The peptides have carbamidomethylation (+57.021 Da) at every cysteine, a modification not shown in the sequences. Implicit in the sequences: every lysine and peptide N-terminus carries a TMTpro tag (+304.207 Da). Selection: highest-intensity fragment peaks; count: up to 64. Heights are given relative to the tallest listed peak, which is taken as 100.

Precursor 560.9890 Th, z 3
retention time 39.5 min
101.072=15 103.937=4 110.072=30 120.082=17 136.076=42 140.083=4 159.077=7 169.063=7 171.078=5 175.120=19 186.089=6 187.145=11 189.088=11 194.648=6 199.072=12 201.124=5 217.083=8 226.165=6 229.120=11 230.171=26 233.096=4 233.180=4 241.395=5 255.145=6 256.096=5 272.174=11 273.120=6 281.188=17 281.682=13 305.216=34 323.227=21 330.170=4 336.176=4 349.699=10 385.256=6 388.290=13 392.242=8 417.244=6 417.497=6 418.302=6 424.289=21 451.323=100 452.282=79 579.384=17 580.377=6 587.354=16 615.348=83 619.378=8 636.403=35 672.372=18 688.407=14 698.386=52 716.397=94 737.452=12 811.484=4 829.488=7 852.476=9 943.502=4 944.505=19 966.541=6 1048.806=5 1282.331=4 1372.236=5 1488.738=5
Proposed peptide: FYTIDTGQK - very high, 99%
Mods: only the fixed ones
Elemental formula: C65[13C]14H123N13[15N]4O22
Error: +4.3 ppm
Share of listed intensity explained: 71%
Protein: Oxidation resistance protein 1 (Oxr1, Q4KMM3)
Observed mass: 1679.945 Da
Annotation:
101.072=15(imm(Q)) 103.937=4(none) 110.072=30(none) 120.082=17(imm(F)) 136.076=42(imm(Y)) 140.083=4(none) 159.077=7(int TG) 169.063=7(none) 171.078=5(none) 175.120=19(none) 186.089=6(int GQ) 187.145=11(none) 189.088=11(int DT-CO) 194.648=6(none) 199.072=12(int DT-H2O) 201.124=5(int ID-CO) 217.083=8(int DT) 226.165=6(y1++) 229.120=11(int ID) 230.171=26(none) 233.096=4(none) 233.180=4(none) 241.395=5(none) 255.145=6(none) 256.096=5(none) 272.174=11(none) 273.120=6(none) 281.188=17(none) 281.682=13(y2-NH3++) 305.216=34(cleaved tag) 323.227=21(none) 330.170=4(int TID) 336.176=4(none) 349.699=10(none) 385.256=6(none) 388.290=13(none) 392.242=8(none) 417.244=6(none) 417.497=6(none) 418.302=6(none) 424.289=21(a1) 451.323=100(y1) 452.282=79(b1) 579.384=17(y2) 580.377=6(none) 587.354=16(a2) 615.348=83(b2) 619.378=8(y3-NH3) 636.403=35(y3) 672.372=18(none) 688.407=14(a3) 698.386=52(b3-H2O) 716.397=94(b3) 737.452=12(y4) 811.484=4(none) 829.488=7(b4) 852.476=9(y5) 943.502=4(none) 944.505=19(b5) 966.541=6(none) 1048.806=5(none) 1282.331=4(none) 1372.236=5(none) 1488.738=5(none)

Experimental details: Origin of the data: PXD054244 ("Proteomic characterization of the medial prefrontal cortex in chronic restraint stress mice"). Sample species: Mus musculus. Experimental condition: material: medial prefrontal cortex. Digestion enzyme: trypsin. Instrument: Orbitrap Fusion Lumos.